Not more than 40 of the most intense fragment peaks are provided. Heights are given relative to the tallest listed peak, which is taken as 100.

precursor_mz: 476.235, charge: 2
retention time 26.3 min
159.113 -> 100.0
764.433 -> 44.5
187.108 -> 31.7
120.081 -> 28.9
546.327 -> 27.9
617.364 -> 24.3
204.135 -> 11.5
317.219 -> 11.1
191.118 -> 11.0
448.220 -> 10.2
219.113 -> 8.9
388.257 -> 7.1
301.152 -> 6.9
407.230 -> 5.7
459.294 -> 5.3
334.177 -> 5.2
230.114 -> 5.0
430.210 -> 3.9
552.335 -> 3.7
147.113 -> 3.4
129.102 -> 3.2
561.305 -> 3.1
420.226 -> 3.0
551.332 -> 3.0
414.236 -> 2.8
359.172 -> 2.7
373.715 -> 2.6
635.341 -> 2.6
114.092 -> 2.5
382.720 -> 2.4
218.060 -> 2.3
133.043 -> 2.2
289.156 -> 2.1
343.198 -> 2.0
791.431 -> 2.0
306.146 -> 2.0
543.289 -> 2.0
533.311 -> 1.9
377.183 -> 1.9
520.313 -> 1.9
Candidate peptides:
* C(cam)GVDLPYK: 90%
Molecular formula: C42H66N10O13S
Explained intensity: 6%
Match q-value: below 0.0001
Measured neutral mass: 950.455 Da
Order not fixed by the main ion series: P6-Y7
Peak identities: [(129.10, "y1-H2O"), (133.04, "a1"), (147.11, "y1"), (218.06, "b2"), (407.23, "y3"), (520.31, "y4"), (635.34, "y5"), (791.43, "y7")]
Probably co-isolated: SVFASAAIGK (2+), giving b2 187.11, y2 204.14, y3 317.22, b3 334.18, y4 388.26, y5 459.29, y6 546.33, y7 617.36, y8 764.43

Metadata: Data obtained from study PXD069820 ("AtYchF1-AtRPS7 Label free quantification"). organism=Arabidopsis thaliana. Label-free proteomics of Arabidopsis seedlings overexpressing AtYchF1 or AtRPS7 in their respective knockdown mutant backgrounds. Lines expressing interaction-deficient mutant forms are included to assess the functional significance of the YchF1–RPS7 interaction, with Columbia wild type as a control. Conditions of this sample: material: whole seedlings; time: 11 days old. Proteolysis was carried out with trypsin. How were the spectra acquired? On Orbitrap Fusion Lumos, using HCD.